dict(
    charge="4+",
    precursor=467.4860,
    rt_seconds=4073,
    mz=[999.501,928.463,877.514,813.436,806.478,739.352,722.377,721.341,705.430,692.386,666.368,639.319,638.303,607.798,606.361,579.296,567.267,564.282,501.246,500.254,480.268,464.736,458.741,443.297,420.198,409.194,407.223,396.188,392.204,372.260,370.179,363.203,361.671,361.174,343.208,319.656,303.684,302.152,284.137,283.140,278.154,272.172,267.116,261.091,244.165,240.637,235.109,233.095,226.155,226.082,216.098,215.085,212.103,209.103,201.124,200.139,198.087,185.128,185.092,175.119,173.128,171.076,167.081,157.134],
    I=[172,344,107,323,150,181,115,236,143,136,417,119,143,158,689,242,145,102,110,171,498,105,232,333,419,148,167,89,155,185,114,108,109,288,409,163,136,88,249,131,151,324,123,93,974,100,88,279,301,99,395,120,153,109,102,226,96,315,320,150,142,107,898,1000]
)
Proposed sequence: EMYPNAHFATVYAKPK - 99%
Modifications: none | Molecular formula: C87H127N21O23S | Theoretical neutral mass: 1865.9134 Da | Bonds covered: 8 of 15 | Protein match: Xanthine-guanine phosphoribosyltransferase (gpt, Q5LRI5) | Location: 120-135 | Observed mass: 1865.915 Da | Order taken from the database: E1-M2, Y3-F8, P15-K16
Marked peaks: y2+ 244.17, y5+ 606.36, PNAH internal 420.20, y4+ 443.30, y2-H2O+ 226.16, a2+ 233.10, y3+ 372.26, y7+ 806.48, PNAHF internal 567.27, PNAHFA internal 638.30, y6+ 705.43, y5++ 303.68, PNA internal 283.14, YAK internal 363.20, y8+ 877.51, b2+ 261.09
Likely interfering peptide: ALSGAADFSVHAPR, 3+, precursor 466.91. Ions: y1+ 175.12, b2+ 185.13, y2+ 272.17, y3+ 343.21, y4+ 480.27, y6+ 666.37, y7+ 813.44, y8+ 928.46, y9+ 999.50

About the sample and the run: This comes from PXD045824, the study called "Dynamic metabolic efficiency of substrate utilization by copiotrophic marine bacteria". The study's record names Alteromonas macleodii and Ruegeria pomeroyi DSS-3. Experimental condition: strain: DSS-3; material: cells; medium: glucose + acetate. The protease here was trypsin. MS instrument: Orbitrap Fusion.